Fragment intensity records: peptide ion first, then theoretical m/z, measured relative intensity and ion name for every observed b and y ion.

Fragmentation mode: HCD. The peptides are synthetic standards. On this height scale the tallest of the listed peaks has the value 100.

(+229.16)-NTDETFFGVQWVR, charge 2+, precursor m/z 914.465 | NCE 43
x: 175.119 ab: 100 ion: y1
x: 274.187 ab: 16 ion: y2
x: 344.213 ab: 54 ion: b1
x: 445.261 ab: 15 ion: b2
x: 560.288 ab: 75 ion: b3
x: 570.303 ab: 3 ion: y9++
x: 588.325 ab: 9 ion: y4
x: 687.394 ab: 4 ion: y5
x: 689.330 ab: 31 ion: b4
x: 744.415 ab: 11 ion: y6
x: 790.378 ab: 39 ion: b5
x: 891.484 ab: 9 ion: y7
x: 937.446 ab: 30 ion: b6
x: 1038.552 ab: 7 ion: y8
x: 1084.515 ab: 10 ion: b7
x: 1139.600 ab: 9 ion: y9
x: 1141.536 ab: 23 ion: b8
x: 1240.605 ab: 5 ion: b9
x: 1268.642 ab: 13 ion: y10
x: 1368.663 ab: 2 ion: b10
x: 1383.669 ab: 2 ion: y11
x: 1484.717 ab: 1 ion: y12
x: 1653.811 ab: 1 ion: b12

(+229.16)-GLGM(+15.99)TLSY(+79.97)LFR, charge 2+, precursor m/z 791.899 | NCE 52
x: 175.119 ab: 100 ion: y1
x: 287.192 ab: 78 ion: b1
x: 322.187 ab: 21 ion: y2
x: 400.276 ab: 30 ion: b2
x: 435.271 ab: 11 ion: y3
x: 457.297 ab: 49 ion: b3
x: 604.333 ab: 7 ion: b4
x: 678.301 ab: 7 ion: y4
x: 705.380 ab: 3 ion: b5
x: 765.333 ab: 6 ion: y5
x: 878.417 ab: 25 ion: y6
x: 979.465 ab: 3 ion: y7

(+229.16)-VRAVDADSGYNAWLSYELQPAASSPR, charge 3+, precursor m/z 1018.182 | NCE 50
x: 175.119 ab: 40 ion: y1
x: 243.174 ab: 16 ion: b2++
x: 272.172 ab: 45 ion: y2
x: 278.692 ab: 7 ion: b3++
x: 329.239 ab: 36 ion: b1
x: 359.204 ab: 12 ion: y3
x: 385.740 ab: 79 ion: b5++
x: 421.258 ab: 7 ion: b6++
x: 446.236 ab: 10 ion: y4
x: 478.772 ab: 98 ion: b7++
x: 485.340 ab: 24 ion: b2
x: 517.273 ab: 12 ion: y5
x: 522.288 ab: 28 ion: b8++
x: 528.278 ab: 3 ion: y10++
x: 550.799 ab: 57 ion: b9++
x: 556.377 ab: 7 ion: b3
x: 588.310 ab: 12 ion: y6
x: 632.330 ab: 19 ion: b10++
x: 655.445 ab: 12 ion: b4
x: 685.363 ab: 55 ion: y7
x: 689.352 ab: 41 ion: b11++
x: 724.870 ab: 3 ion: b12++
x: 770.472 ab: 100 ion: b5
x: 813.421 ab: 10 ion: y8
x: 841.509 ab: 9 ion: b6
x: 926.505 ab: 21 ion: y9
x: 956.536 ab: 74 ion: b7
x: 1043.568 ab: 10 ion: b8
x: 1055.548 ab: 12 ion: y10
x: 1100.590 ab: 53 ion: b9
x: 1218.611 ab: 10 ion: y11
x: 1263.653 ab: 9 ion: b10
x: 1305.643 ab: 10 ion: y12
x: 1377.696 ab: 9 ion: b11
x: 1418.727 ab: 3 ion: y13

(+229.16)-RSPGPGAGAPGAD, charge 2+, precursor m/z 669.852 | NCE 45
x: 134.045 ab: 17 ion: y1
x: 205.082 ab: 16 ion: y2
x: 262.103 ab: 17 ion: y3
x: 359.156 ab: 98 ion: y4
x: 386.271 ab: 30 ion: b1
x: 391.230 ab: 23 ion: b6++
x: 426.748 ab: 27 ion: b7++
x: 430.193 ab: 4 ion: y5
x: 455.259 ab: 100 ion: b8++
x: 473.303 ab: 11 ion: b2
x: 490.777 ab: 33 ion: b9++
x: 539.304 ab: 13 ion: b10++
x: 567.815 ab: 16 ion: b11++
x: 570.356 ab: 1 ion: b3
x: 603.333 ab: 2 ion: b12++
x: 627.378 ab: 7 ion: b4
x: 712.326 ab: 2 ion: y9
x: 724.430 ab: 2 ion: b5
x: 781.452 ab: 8 ion: b6
x: 852.489 ab: 7 ion: b7
x: 866.400 ab: 2 ion: y11
x: 909.510 ab: 34 ion: b8
x: 980.547 ab: 14 ion: b9

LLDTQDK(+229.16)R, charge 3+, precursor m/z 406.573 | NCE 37
x: 175.119 ab: 30 ion: y1
x: 227.175 ab: 3 ion: b2
x: 266.692 ab: 100 ion: y2++
x: 324.206 ab: 3 ion: y3++
x: 388.235 ab: 4 ion: y4++
x: 438.759 ab: 53 ion: y5++
x: 496.272 ab: 53 ion: y6++
x: 532.377 ab: 3 ion: y2
x: 552.814 ab: 39 ion: y7++

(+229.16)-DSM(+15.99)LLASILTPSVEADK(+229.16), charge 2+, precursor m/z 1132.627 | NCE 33
x: 345.197 ab: 18 ion: b1
x: 376.276 ab: 85 ion: y1
x: 432.229 ab: 9 ion: b2
x: 491.303 ab: 13 ion: y2
x: 562.340 ab: 21 ion: y3
x: 579.265 ab: 11 ion: b3
x: 691.382 ab: 17 ion: y4
x: 692.349 ab: 18 ion: b4
x: 790.451 ab: 5 ion: y5
x: 805.433 ab: 27 ion: b5
x: 876.470 ab: 26 ion: b6
x: 877.483 ab: 11 ion: y6
x: 963.502 ab: 18 ion: b7
x: 974.536 ab: 100 ion: y7
x: 1075.583 ab: 40 ion: y8
x: 1076.586 ab: 25 ion: b8
x: 1188.667 ab: 37 ion: y9
x: 1189.670 ab: 33 ion: b9
x: 1290.718 ab: 16 ion: b10
x: 1301.751 ab: 13 ion: y10
x: 1388.783 ab: 17 ion: y11
x: 1459.821 ab: 15 ion: y12
x: 1572.905 ab: 4 ion: y13
x: 1573.871 ab: 3 ion: b13
x: 1685.989 ab: 2 ion: y14
x: 1888.978 ab: 2 ion: b16

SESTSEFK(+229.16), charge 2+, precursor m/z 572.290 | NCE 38
x: 217.082 ab: 66 ion: b2
x: 304.114 ab: 12 ion: b3
x: 376.276 ab: 70 ion: y1
x: 405.162 ab: 2 ion: b4
x: 523.344 ab: 100 ion: y2
x: 652.387 ab: 45 ion: y3
x: 739.419 ab: 66 ion: y4
x: 840.466 ab: 18 ion: y5
x: 927.498 ab: 20 ion: y6

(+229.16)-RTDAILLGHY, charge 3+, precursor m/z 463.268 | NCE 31
x: 182.081 ab: 10 ion: y1
x: 301.677 ab: 30 ion: b3++
x: 319.140 ab: 15 ion: y2
x: 337.195 ab: 8 ion: b4++
x: 376.162 ab: 6 ion: y3
x: 393.737 ab: 21 ion: b5++
x: 450.279 ab: 45 ion: b6++
x: 489.246 ab: 4 ion: y4
x: 506.821 ab: 28 ion: b7++
x: 535.332 ab: 100 ion: b8++
x: 602.330 ab: 7 ion: y5
x: 603.861 ab: 3 ion: b9++
x: 673.383 ab: 3 ion: b4
x: 786.451 ab: 17 ion: y7
x: 899.551 ab: 15 ion: b6
x: 1012.635 ab: 2 ion: b7
x: 1069.657 ab: 10 ion: b8

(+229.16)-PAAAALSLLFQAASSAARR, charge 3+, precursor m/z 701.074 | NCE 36
x: 175.119 ab: 100 ion: y1
x: 469.297 ab: 17 ion: b3
x: 532.783 ab: 33 ion: y10++
x: 540.334 ab: 50 ion: b4
x: 611.371 ab: 100 ion: b5
x: 647.358 ab: 17 ion: y6
x: 718.395 ab: 33 ion: y7
x: 724.456 ab: 67 ion: b6
x: 789.433 ab: 33 ion: y8
x: 811.488 ab: 100 ion: b7
x: 816.963 ab: 33 ion: y16++
x: 852.481 ab: 17 ion: y17++
x: 888.000 ab: 17 ion: y18++
x: 917.491 ab: 33 ion: y9
x: 924.572 ab: 67 ion: b8
x: 964.052 ab: 67 ion: b18++
x: 1037.656 ab: 50 ion: b9
x: 1064.560 ab: 33 ion: y10

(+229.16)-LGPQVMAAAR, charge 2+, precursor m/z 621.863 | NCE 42
x: 175.119 ab: 100 ion: y1
x: 246.156 ab: 9 ion: y2
x: 317.193 ab: 10 ion: y3
x: 343.254 ab: 53 ion: b1
x: 388.230 ab: 17 ion: y4
x: 400.276 ab: 42 ion: b2
x: 519.271 ab: 17 ion: y5
x: 618.339 ab: 14 ion: y6
x: 625.387 ab: 71 ion: b4
x: 724.456 ab: 64 ion: b5
x: 746.398 ab: 5 ion: y7
x: 843.451 ab: 23 ion: y8
x: 855.496 ab: 24 ion: b6
x: 900.472 ab: 60 ion: y9
x: 926.533 ab: 16 ion: b7
x: 997.570 ab: 8 ion: b8

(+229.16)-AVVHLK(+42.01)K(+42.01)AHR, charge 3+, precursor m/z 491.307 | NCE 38
x: 175.119 ab: 61 ion: y1
x: 301.207 ab: 6 ion: b1
x: 312.178 ab: 8 ion: y2
x: 318.705 ab: 38 ion: b4++
x: 362.217 ab: 6 ion: y5++
x: 383.215 ab: 16 ion: y3
x: 400.276 ab: 45 ion: b2
x: 418.759 ab: 9 ion: y6++
x: 460.300 ab: 9 ion: b6++
x: 487.288 ab: 16 ion: y7++
x: 499.344 ab: 100 ion: b3
x: 536.822 ab: 4 ion: y8++
x: 545.353 ab: 7 ion: b7++
x: 553.320 ab: 33 ion: y4
x: 636.403 ab: 27 ion: b4
x: 649.401 ab: 8 ion: b9++
x: 723.426 ab: 47 ion: y5
x: 749.487 ab: 5 ion: b5
x: 836.510 ab: 28 ion: y6
x: 973.569 ab: 7 ion: y7

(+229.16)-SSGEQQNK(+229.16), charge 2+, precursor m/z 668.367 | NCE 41
x: 317.202 ab: 66 ion: b1
x: 376.276 ab: 77 ion: y1
x: 404.234 ab: 36 ion: b2
x: 490.319 ab: 99 ion: y2
x: 590.298 ab: 98 ion: b4
x: 618.377 ab: 41 ion: y3
x: 718.357 ab: 100 ion: b5
x: 746.436 ab: 22 ion: y4
x: 846.415 ab: 75 ion: b6
x: 932.500 ab: 27 ion: y6
x: 960.458 ab: 37 ion: b7
x: 1019.532 ab: 37 ion: y7

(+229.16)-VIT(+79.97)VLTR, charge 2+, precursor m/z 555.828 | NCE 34
x: 175.119 ab: 100 ion: y1
x: 276.167 ab: 36 ion: y2
x: 329.239 ab: 58 ion: b1
x: 389.251 ab: 28 ion: y3
x: 442.323 ab: 39 ion: b2
x: 488.319 ab: 73 ion: y4
x: 722.405 ab: 6 ion: b4
x: 835.489 ab: 8 ion: b5

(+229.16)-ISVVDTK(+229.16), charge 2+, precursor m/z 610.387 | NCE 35
x: 343.254 ab: 49 ion: b1
x: 376.276 ab: 26 ion: y1
x: 430.286 ab: 35 ion: b2
x: 477.323 ab: 100 ion: y2
x: 529.355 ab: 31 ion: b3
x: 592.350 ab: 31 ion: y3
x: 628.423 ab: 19 ion: b4
x: 691.419 ab: 28 ion: y4
x: 743.450 ab: 60 ion: b5
x: 790.487 ab: 14 ion: y5
x: 844.498 ab: 6 ion: b6
x: 877.519 ab: 46 ion: y6